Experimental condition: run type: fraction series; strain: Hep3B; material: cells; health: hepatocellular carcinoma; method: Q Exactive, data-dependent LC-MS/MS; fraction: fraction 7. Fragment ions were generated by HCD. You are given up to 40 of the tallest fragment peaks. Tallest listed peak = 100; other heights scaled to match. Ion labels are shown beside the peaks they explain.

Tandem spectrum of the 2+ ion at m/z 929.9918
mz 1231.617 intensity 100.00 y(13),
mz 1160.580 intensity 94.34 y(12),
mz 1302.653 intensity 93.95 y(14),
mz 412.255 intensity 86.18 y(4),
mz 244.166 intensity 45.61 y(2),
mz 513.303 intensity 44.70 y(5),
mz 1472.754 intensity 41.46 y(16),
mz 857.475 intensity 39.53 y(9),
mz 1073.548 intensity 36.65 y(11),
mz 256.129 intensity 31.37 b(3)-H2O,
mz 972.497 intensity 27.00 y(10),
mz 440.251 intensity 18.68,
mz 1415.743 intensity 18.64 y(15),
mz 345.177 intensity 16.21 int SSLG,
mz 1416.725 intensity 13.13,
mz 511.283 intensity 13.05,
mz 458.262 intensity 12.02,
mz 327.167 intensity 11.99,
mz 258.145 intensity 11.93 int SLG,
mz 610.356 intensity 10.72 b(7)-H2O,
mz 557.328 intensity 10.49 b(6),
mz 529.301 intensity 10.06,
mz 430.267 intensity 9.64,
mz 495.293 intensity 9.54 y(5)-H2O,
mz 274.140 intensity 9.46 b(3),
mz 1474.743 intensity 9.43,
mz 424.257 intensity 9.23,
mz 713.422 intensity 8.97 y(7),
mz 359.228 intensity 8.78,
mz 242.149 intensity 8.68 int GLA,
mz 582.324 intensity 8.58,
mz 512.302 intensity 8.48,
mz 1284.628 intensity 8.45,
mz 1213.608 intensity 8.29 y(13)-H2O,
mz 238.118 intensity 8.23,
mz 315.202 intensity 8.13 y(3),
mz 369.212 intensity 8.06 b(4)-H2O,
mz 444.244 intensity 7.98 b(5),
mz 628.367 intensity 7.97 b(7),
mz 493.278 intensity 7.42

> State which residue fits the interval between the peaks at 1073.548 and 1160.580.
Gap: 87.032 | Match: serine (S) | Residue mass: 87.032

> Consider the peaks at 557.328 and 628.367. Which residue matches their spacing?
The step is 71.039; alanine (A) has residue mass 71.037 and matches it.

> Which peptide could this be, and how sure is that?
VSSLGLAASTN(deam)GSSITPAPK 99%